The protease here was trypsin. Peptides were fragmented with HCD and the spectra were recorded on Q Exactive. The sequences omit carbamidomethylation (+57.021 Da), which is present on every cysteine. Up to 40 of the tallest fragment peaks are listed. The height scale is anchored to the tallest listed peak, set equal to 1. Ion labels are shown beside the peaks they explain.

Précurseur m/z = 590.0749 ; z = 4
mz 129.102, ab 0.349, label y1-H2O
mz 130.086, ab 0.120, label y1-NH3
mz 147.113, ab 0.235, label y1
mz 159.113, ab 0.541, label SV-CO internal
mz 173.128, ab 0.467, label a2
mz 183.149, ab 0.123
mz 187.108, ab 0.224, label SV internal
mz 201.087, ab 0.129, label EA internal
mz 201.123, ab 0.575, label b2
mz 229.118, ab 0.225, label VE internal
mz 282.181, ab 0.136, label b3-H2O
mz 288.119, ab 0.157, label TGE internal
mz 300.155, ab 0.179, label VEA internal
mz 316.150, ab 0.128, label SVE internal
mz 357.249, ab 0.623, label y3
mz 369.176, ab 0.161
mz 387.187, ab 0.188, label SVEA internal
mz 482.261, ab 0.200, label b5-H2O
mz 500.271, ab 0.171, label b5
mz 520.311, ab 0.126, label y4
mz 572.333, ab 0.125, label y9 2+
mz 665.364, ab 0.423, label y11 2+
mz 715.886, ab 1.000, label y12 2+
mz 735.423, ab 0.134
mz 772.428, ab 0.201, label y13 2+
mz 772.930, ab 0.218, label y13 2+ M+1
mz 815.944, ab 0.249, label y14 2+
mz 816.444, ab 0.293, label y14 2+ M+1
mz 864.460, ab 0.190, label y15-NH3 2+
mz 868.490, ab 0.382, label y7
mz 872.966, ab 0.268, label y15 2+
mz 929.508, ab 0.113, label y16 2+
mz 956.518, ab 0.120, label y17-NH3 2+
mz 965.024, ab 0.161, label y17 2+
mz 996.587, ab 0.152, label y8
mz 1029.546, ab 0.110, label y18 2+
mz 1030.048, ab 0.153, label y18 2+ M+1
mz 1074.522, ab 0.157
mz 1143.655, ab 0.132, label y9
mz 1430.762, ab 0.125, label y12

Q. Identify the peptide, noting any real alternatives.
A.
* LSVEALNSLTGEFKGKYYPLK: almost certain, 99%

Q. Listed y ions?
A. y1, y3, y4, y7, y8, y9, y11, y12, y13, y14, y15, y16, y17 and y18.

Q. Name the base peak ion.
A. m/z 715.886 = y12 2+; the last 12 residues (TGEFKGKYYPLK), charge 2+.

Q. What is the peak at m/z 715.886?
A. mz=715.886; ion=y12 2+; description=the last 12 residues (TGEFKGKYYPLK), charge 2+

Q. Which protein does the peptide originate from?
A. Creatine kinase M-type (CKM, P06732), residues 157 to 177.